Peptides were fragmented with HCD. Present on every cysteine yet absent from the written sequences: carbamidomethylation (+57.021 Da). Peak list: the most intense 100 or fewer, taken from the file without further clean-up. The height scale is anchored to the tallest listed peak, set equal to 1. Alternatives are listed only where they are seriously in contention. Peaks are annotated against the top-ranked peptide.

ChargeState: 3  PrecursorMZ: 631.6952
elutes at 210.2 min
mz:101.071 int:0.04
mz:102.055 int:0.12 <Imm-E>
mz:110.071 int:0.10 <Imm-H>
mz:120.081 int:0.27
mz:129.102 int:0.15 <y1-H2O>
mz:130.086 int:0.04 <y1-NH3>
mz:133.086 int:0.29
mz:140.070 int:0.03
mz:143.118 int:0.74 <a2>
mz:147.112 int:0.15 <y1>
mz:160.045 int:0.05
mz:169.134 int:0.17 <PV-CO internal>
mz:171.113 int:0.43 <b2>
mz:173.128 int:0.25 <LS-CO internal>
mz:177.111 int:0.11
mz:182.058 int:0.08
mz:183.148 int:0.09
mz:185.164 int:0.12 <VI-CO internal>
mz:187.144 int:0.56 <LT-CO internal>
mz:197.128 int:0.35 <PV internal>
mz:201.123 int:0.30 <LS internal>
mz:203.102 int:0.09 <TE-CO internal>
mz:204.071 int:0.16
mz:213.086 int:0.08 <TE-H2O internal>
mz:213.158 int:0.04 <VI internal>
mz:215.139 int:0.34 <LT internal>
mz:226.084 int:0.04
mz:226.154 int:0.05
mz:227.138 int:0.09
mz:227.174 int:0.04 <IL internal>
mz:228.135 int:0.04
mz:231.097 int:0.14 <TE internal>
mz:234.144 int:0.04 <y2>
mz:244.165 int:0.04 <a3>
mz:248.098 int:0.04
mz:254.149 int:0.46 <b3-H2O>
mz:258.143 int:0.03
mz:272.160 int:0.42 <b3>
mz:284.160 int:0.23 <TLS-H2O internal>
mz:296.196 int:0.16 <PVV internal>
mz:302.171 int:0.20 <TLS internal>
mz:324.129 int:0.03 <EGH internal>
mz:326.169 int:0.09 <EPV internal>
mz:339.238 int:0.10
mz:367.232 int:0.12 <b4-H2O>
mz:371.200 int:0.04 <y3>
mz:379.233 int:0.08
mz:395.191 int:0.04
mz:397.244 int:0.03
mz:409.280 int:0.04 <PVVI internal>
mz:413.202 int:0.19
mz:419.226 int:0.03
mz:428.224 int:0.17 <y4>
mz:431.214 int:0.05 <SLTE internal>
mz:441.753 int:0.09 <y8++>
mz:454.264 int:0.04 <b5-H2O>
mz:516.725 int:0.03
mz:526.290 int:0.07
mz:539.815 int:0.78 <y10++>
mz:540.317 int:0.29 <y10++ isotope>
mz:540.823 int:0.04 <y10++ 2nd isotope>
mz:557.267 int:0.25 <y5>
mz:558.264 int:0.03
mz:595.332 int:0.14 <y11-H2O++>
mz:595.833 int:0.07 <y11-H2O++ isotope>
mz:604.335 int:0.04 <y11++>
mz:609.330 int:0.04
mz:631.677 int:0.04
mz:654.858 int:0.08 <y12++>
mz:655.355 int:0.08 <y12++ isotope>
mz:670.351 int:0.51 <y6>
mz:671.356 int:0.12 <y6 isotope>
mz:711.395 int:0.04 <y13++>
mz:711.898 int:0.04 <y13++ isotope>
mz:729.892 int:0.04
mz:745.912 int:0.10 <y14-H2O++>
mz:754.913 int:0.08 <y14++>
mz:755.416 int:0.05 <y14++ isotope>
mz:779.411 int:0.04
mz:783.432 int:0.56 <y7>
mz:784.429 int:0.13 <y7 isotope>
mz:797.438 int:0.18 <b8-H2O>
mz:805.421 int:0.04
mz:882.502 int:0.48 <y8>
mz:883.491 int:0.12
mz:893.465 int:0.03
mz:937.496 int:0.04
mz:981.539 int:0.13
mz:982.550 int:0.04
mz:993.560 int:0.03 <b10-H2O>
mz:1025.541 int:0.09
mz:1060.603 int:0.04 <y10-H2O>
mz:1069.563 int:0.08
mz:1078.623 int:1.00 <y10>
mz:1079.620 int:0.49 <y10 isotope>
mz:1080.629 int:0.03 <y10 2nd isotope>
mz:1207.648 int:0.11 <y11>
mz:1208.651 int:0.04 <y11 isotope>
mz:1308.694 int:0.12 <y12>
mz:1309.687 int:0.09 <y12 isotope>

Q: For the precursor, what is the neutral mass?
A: A neutral mass of 1892.064 Da follows from (m/z − 1.00728) × 3.

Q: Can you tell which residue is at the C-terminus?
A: K, lysine.

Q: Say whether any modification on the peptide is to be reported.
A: The answer is no.

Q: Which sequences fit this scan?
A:
#1 GLTLSLTEPVVILEGHSK - firm

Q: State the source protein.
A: Coronin-1C (CORO1C, Q9ULV4), residues 114 to 131.

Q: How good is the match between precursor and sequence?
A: The calculated value is m/z 631.6946, and the resulting error is +1.0 ppm.

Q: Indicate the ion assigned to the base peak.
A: That peak, m/z 1078.623, is y10: the last 10 residues (PVVILEGHSK), charge 1+.

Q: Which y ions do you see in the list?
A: y1, y2, y3, y4, y5, y6, y7, y8, y10, y11, y12, y13 and y14.